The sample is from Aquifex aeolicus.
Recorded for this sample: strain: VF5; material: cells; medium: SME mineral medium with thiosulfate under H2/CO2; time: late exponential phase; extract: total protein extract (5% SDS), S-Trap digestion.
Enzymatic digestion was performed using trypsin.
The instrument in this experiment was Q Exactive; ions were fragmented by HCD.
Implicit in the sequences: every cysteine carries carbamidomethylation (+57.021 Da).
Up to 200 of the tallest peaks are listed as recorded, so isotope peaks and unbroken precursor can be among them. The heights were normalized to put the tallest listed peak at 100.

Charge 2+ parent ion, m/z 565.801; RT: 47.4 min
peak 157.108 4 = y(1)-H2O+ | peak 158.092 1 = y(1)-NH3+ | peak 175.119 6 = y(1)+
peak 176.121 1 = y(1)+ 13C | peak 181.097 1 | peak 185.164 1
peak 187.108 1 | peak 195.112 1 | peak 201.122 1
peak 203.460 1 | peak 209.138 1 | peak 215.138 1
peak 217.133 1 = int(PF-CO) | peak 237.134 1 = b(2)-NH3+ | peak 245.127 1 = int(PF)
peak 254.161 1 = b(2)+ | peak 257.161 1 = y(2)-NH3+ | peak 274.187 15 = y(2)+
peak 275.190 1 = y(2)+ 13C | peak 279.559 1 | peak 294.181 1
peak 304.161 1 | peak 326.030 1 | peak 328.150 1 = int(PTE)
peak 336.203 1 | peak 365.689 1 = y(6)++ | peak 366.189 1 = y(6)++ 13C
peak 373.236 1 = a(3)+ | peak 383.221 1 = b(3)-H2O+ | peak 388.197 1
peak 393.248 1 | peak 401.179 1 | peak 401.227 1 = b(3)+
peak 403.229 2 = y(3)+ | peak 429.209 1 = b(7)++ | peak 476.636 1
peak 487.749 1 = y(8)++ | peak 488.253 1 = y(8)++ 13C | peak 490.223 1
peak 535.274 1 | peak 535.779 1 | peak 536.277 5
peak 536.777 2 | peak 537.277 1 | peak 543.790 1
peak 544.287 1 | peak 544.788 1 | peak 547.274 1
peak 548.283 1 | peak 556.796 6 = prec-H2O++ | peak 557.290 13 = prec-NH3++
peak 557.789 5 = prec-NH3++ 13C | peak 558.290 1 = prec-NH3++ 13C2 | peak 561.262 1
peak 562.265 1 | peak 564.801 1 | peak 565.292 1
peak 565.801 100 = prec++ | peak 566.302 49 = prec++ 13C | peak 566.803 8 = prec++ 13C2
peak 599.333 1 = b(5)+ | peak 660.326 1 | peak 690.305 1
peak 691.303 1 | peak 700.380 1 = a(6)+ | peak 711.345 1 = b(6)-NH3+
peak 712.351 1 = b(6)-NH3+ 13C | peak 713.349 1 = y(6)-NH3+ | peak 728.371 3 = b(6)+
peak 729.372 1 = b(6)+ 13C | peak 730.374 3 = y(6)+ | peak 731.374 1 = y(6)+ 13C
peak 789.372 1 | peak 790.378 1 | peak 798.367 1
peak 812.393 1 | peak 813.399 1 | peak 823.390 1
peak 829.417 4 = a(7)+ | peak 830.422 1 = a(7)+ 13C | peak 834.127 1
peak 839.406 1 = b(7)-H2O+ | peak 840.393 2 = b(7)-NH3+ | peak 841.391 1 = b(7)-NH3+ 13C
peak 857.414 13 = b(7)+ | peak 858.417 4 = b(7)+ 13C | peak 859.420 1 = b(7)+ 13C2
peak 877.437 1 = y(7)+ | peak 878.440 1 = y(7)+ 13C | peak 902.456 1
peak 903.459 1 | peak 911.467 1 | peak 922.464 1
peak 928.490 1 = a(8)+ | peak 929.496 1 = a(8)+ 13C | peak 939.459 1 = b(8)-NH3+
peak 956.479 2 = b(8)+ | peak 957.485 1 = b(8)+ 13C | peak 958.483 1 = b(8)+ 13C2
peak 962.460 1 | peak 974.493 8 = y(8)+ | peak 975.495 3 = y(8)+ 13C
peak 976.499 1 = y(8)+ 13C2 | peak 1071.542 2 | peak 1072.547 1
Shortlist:
#1 RPFPTEEVR, 0.99
Molecular formula: C50H79N15O15
Backbone bonds with an ion: 7 of 8
Protein's organism: Aquifex aeolicus
Neutral mass: 1129.587 Da
Specificity: one end was not made by the enzyme
Residues the ladder does not order: P4-T5